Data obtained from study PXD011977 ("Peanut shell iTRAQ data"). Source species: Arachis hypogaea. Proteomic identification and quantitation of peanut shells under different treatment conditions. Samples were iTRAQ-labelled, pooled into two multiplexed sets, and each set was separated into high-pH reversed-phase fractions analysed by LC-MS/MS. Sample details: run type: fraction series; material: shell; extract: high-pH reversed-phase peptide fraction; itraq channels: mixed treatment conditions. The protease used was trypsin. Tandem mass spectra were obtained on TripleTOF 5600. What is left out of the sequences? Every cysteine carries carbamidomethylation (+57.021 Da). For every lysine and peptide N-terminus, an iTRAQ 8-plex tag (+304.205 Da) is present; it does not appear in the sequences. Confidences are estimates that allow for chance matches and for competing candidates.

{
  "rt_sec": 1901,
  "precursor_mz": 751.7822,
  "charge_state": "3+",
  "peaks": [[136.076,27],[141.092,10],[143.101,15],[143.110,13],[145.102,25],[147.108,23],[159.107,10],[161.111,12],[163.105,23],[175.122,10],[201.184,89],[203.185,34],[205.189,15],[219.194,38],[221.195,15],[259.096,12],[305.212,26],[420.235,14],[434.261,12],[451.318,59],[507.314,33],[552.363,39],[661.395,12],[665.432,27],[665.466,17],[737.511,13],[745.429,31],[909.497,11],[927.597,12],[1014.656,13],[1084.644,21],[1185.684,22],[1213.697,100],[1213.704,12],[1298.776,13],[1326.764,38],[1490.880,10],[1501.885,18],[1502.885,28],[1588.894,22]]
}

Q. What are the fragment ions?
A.
451.318 y1+ +K
552.363 y2+ +T
737.511 b1+ +K
507.314 b3++ +FE
1084.644 b4+ +A
1213.704 b5+ +E
1326.764 b6+ +I
745.429 b7++ +Y
1588.894 b8+ +V
136.076 imm. Y
305.212 tag ion

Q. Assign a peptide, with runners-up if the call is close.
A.
- KFEAEIYVLTK | very strong

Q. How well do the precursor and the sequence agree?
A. The calculated m/z equals 751.7922; accordingly, the error equals -13.3 ppm.

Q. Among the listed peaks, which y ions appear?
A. y1 and y2.